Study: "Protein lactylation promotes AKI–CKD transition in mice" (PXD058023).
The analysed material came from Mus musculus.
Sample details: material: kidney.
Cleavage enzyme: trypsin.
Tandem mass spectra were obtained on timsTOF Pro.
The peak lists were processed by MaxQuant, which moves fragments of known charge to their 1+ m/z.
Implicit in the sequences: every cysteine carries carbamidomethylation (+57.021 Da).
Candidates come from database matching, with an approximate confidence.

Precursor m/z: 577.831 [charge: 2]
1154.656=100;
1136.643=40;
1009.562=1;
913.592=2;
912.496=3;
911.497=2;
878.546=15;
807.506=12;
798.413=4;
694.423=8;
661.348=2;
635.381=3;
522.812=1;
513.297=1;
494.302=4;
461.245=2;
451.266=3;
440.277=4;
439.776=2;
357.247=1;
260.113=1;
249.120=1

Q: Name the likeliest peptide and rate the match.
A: EFALK[Lactyl]HLPK, strong, 90%

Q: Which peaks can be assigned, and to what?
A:
357.247  y3
494.302  y4
694.423  y5
807.506  y6
878.546  y7
439.776  y7++
461.245  b4
661.348  b5
798.413  b6
911.497  b7
249.120  a2
1154.656  parent
451.266  LK[Lactyl]H internal